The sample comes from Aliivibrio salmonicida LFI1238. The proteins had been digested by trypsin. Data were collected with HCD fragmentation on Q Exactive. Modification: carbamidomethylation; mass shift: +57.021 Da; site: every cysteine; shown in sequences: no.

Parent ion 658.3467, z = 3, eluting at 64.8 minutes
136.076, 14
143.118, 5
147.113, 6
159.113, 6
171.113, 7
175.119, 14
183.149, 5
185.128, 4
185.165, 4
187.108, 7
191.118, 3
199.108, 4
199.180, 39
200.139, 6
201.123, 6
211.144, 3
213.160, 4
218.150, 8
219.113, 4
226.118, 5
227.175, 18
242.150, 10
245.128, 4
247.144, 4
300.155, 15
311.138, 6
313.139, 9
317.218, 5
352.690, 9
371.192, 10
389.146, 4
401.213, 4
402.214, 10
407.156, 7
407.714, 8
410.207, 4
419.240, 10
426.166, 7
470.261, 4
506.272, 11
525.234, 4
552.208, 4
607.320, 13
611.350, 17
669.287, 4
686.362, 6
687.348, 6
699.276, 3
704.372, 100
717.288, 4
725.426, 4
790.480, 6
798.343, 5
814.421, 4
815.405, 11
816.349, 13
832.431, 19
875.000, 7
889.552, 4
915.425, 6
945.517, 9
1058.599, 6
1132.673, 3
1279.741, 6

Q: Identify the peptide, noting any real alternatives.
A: VSGFDYFVLLQPTSPFR
Certainty: very high, 99%

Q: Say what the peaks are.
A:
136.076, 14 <Imm-Y>
143.118, 5 <none>
147.113, 6 <none>
159.113, 6 <a2>
171.113, 7 <internal PT-CO>
175.119, 14 <y1>
183.149, 5 <none>
185.128, 4 <none>
185.165, 4 <internal VL-CO>
187.108, 7 <b2>
191.118, 3 <none>
199.108, 4 <internal PT>
199.180, 39 <internal LL-CO>
200.139, 6 <none>
201.123, 6 <none>
211.144, 3 <none>
213.160, 4 <internal VL>
218.150, 8 <none>
219.113, 4 <none>
226.118, 5 <b3-H2O>
227.175, 18 <internal LL>
242.150, 10 <internal LQ>
245.128, 4 <y4-NH3 2+>
247.144, 4 <internal FV>
300.155, 15 <none>
311.138, 6 <internal YF>
313.139, 9 <none>
317.218, 5 <none>
352.690, 9 <y6 2+>
371.192, 10 <none>
389.146, 4 <none>
401.213, 4 <none>
402.214, 10 <y3-NH3>
407.156, 7 <internal SGFD>
407.714, 8 <y7-H2O 2+>
410.207, 4 <internal YFV>
419.240, 10 <y3>
426.166, 7 <internal FDY>
470.261, 4 <none>
506.272, 11 <y4>
525.234, 4 <internal DYFV>
552.208, 4 <none>
607.320, 13 <y5>
611.350, 17 <none>
669.287, 4 <b6>
686.362, 6 <y6-H2O>
687.348, 6 <y6-NH3>
699.276, 3 <none>
704.372, 100 <y6>
717.288, 4 <none>
725.426, 4 <none>
790.480, 6 <none>
798.343, 5 <b7-H2O>
814.421, 4 <y7-H2O>
815.405, 11 <y7-NH3>
816.349, 13 <b7>
832.431, 19 <y7>
875.000, 7 <none>
889.552, 4 <none>
915.425, 6 <b8>
945.517, 9 <y8>
1058.599, 6 <y9>
1132.673, 3 <none>
1279.741, 6 <none>

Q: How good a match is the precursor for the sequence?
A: A theoretical m/z of 658.3438 puts the error at +4.5 ppm.

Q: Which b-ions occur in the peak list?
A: b2, b6, b7 and b8.

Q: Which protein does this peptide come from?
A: N-acylneuraminate cytidylyltransferase (neuA, B6EHC0), residues 93 to 109.